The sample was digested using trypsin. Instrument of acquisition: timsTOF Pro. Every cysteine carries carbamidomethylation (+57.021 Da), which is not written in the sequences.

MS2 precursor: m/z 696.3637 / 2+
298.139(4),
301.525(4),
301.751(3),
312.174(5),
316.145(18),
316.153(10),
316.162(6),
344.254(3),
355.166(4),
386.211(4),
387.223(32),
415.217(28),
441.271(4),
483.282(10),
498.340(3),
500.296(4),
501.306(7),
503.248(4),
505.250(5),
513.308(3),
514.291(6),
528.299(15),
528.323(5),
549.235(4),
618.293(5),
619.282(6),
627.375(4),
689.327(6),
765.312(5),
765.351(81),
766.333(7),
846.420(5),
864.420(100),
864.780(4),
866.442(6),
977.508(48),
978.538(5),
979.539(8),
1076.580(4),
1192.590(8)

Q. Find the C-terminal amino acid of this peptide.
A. Residue: arginine (R).

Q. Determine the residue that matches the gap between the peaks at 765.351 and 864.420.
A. Observed 99.069, residue mass 99.068, matched to valine (V).

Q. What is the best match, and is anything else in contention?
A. LSDVIVFDDAAAR (firm, 99%)

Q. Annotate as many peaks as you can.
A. 298.139 -> b3-H2O, 316.153 -> b3, 387.223 -> a4, 415.217 -> b4, 503.248 -> y5, 528.299 -> b5, 618.293 -> y6, 627.375 -> b6, 765.351 -> y7, 846.420 -> y8-H2O, 864.420 -> y8, 977.508 -> y9, 1076.580 -> y10

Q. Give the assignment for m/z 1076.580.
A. Ion: y10. m/z: 1076.580. Corresponds to the last 10 residues (VIVFDDAAAR), charge 1+.